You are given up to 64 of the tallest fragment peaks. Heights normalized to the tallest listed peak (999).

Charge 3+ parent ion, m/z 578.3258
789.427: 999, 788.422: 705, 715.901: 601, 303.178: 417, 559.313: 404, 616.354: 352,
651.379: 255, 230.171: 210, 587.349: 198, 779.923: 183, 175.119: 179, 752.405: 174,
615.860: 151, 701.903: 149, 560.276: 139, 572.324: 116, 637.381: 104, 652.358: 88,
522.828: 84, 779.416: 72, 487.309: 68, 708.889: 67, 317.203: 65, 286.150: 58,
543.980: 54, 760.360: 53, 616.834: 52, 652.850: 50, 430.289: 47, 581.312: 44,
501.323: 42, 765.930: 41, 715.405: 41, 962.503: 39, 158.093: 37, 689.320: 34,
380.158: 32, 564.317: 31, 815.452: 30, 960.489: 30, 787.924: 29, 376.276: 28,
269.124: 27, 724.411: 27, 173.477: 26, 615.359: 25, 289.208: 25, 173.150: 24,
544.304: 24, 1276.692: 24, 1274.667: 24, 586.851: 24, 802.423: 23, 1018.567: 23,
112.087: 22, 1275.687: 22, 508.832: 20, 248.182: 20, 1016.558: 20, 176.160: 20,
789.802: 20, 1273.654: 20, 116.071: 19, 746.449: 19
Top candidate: (tmt)-SLADK(tmt)AEGAEQR
Confidence: secure, 99%
Modifications: a TMT 6/10/11-plex tag on the N-terminus and a TMT 6/10/11-plex tag on K5
Chemical formula: C67[13C]8H127N19[15N]2O25
Theoretical neutral mass: 1731.9521 Da
Precursor mass error: +2.0 ppm
Cleavages seen: 11 of 11
Protein's organism: Chlamydomonas reinhardtii
Peak labels: 112.087 imm R-17, 158.093 y(1)-17, 175.119 y(1), 230.171 cleaved tag, 286.150 y(2)-17, 289.208 a(1), 303.178 y(2), 317.203 b(1), 430.289 b(2), 487.309 b(5)(2+), 501.323 b(3), 522.828 b(6)(2+), 559.313 y(8)(2+), 560.276 y(5), 572.324 prec-18(3+), 587.349 b(7)(2+), 615.860 b(8)(2+), 616.354 b(4), 651.379 b(9)(2+), 689.320 y(6), 708.889 y(11)(2+), 715.901 b(10)(2+), 760.360 y(7), 779.923 b(11)(2+)

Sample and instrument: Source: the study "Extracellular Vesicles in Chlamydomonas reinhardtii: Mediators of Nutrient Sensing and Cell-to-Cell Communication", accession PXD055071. Sample from Chlamydomonas reinhardtii. The study examines extracellular vesicles released by the green microalga Chlamydomonas reinhardtii at different growth stages and under nitrogen depletion. EV proteomes were compared across logarithmic growth, nitrogen depletion and plateau (stationary) stage cultures, each in triplicate. Sample conditions: material: extracellular vesicles from culture medium. Cleaved with trypsin. Acquisition details: instrument Orbitrap Fusion, fragmentation HCD.